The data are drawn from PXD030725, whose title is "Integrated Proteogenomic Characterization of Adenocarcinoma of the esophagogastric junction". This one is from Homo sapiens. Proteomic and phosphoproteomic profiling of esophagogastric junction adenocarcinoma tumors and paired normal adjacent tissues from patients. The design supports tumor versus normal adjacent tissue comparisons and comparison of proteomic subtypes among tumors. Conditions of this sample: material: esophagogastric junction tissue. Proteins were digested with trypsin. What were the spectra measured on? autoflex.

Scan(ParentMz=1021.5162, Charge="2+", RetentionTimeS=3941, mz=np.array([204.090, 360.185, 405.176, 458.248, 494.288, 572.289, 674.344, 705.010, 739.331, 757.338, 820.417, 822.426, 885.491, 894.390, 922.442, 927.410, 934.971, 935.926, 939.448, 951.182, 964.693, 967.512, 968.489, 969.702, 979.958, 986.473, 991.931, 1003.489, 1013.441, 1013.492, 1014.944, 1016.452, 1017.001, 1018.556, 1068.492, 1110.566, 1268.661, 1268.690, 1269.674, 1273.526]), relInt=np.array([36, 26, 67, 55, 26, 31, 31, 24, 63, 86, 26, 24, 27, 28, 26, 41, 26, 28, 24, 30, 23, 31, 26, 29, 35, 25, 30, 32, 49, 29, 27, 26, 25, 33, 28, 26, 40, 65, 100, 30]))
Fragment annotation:
458.248: y3
885.491: y7
1268.661: y11
757.338: b8-NH3
Matches:
1. SSNVGDTLPTGQLSNIPWR | 40%
2. QTLMENGITRLC[+57.0215]VFFGR | 15%
Different peptides fit this precursor.
Measured neutral mass: 2041.018 Da